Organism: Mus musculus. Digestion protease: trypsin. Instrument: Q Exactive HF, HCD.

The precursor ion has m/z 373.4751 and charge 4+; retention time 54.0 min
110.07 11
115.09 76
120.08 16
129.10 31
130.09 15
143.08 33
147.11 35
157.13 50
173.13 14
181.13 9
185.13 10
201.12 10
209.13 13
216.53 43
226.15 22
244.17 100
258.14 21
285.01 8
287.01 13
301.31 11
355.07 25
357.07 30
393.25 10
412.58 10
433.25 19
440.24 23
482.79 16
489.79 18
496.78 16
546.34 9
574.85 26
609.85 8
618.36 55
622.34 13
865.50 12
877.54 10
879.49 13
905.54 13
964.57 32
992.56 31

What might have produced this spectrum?
AALSGLLHRTNIPK
Estimated confidence: 0.99

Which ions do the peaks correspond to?
  147.11 y1+ +K
  244.17 y2+ +P
  865.50 y7+
  433.25 y7++
  489.79 y8++ +L
  546.34 y9++ +L
  574.85 y10++ +G
  618.36 y11++ +S
  412.58 y11+++
  143.08 b2+ +AA
  129.10 y1-H2O+
  130.09 y1-NH3+
  226.15 y2-H2O+
  609.85 y11-NH3++
  115.09 a2+
  157.13 AL-CO internal
  173.13 LS-CO internal
  185.13 AL internal
  201.12 LS internal
  258.14 LSG internal
  110.07 Imm-H

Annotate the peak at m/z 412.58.
At m/z 412.58 the ion is y11+++, which denotes the last 11 residues (SGLLHRTNIPK), charge 3+.